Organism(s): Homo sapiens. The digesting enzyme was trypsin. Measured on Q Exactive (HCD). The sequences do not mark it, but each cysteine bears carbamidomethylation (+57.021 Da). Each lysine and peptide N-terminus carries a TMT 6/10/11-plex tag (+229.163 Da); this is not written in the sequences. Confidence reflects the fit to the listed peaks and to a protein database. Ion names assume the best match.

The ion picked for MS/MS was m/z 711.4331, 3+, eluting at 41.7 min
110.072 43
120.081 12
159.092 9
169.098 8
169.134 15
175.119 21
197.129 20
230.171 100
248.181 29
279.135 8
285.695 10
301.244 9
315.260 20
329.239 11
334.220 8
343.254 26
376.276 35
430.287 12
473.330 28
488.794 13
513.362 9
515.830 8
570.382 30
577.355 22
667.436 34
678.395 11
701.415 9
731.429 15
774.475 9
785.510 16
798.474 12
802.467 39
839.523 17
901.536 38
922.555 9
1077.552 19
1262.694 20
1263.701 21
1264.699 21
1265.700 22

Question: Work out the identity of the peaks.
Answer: 376.28 y1 +K; 473.33 y2 +P; 570.38 y3 +P; 285.70 y3++; 667.44 y4 +P; 334.22 y4++; 922.56 y7 +PAS; 430.29 b2 +TV; 577.36 b3 +F; 731.43 b5 +PG; 802.47 b6 +A; 901.54 b7 +V; 774.48 a6; 120.08 imm(F); 230.17 tag ion

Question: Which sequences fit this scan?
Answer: TVFPGAVPVLPASPPPK (0.98)

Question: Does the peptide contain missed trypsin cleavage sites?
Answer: The peptide contains none.

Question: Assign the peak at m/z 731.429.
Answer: That peak, m/z 731.429, is b5: the first 5 residues (TVFPG), charge 1+.

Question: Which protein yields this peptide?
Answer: Epidermal growth factor receptor substrate 15-like 1 (EPS15L1, Q9UBC2), residues 217 to 233.

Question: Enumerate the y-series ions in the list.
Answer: y1, y2, y3, y4 and y7.